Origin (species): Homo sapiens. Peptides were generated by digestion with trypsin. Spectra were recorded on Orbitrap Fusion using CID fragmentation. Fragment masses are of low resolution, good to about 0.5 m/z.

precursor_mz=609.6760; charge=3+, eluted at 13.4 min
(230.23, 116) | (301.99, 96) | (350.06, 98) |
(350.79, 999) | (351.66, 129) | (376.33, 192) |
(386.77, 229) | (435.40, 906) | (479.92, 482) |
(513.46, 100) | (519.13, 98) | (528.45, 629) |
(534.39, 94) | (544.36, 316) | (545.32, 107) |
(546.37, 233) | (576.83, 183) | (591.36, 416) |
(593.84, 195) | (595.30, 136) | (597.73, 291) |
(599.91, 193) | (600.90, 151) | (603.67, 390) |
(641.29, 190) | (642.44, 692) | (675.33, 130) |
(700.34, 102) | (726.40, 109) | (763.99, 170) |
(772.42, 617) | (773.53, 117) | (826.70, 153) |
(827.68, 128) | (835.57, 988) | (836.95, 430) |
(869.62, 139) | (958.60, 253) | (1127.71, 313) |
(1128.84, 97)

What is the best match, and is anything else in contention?
(tmt)-RAAGDGGSGPPEK(ac)K(tmt) [very strong]

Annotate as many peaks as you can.
350.79 → b5^2
376.33 → y1
386.77 → y4^2
435.40 → y5^2
479.92 → b9^2
528.45 → b3 or b10^2
546.37 → y2
576.83 → b11^2
603.67 → precursor-18^3
641.29 → b12^2 or y11-18^2
700.34 → b5
726.40 → b13^2
772.42 → y4
773.53 → y4 13C
869.62 → y5
958.60 → b9
1127.71 → y9
1128.84 → y9 13C

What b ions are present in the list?
b5, b9, b11 and b13.

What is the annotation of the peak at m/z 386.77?
The ion observed at m/z 386.77 is y4^2. It represents the last 4 residues (PEKK), charge 2+.

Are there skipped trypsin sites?
No cut occurred after R1, so the count is 1.